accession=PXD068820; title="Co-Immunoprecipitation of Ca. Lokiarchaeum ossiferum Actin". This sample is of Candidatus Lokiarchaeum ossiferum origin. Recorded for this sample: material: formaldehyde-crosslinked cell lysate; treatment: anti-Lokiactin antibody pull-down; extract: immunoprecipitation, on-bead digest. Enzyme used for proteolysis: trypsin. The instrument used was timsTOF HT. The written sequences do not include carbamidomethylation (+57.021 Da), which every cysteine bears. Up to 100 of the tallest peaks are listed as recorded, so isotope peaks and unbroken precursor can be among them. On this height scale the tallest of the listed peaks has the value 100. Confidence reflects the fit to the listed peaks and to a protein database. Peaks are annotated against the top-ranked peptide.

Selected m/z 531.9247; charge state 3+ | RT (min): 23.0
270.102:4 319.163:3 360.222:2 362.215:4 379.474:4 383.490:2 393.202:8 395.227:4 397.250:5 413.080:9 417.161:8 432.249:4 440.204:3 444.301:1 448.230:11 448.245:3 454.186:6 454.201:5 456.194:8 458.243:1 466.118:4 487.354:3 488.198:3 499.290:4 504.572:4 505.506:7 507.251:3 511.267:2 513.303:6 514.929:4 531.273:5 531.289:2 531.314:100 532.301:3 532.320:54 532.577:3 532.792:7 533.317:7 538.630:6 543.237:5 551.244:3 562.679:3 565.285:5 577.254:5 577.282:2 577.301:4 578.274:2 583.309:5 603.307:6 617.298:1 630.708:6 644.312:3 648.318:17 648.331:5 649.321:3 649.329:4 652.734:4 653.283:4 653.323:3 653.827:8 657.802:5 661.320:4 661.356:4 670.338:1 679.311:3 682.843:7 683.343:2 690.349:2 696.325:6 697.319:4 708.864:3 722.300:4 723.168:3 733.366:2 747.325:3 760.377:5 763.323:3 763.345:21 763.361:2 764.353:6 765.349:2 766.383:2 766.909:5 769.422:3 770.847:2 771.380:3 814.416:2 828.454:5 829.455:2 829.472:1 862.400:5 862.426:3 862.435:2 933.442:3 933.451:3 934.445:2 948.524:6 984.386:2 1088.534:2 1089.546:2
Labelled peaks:
- 448.245: y4
- 577.282: y5 +E
- 648.318: y6 +A
- 763.345: y7 +D
- 862.426: y8 +V
- 933.451: y9 +A
- 603.307: y11^2 +TK[Carbamyl]
- 653.827: y12^2 +T
- 661.320: b6
- 649.321: y6 isotope
- 764.353: y7 isotope
- 765.349: y7 2nd isotope
Best candidate: GETTTK[Carbamyl]AVDAETAEK (prob. 80%); or [Carbamyl]-GETTTKAVDAETAEK (prob. 5%); or another sequence or form (prob. 15%)
Source protein: Immunoglobulin G-binding protein G (spg, P06654); Residues: 310-324; Organism: Streptococcus sp.; Observed mass: 1592.752 Da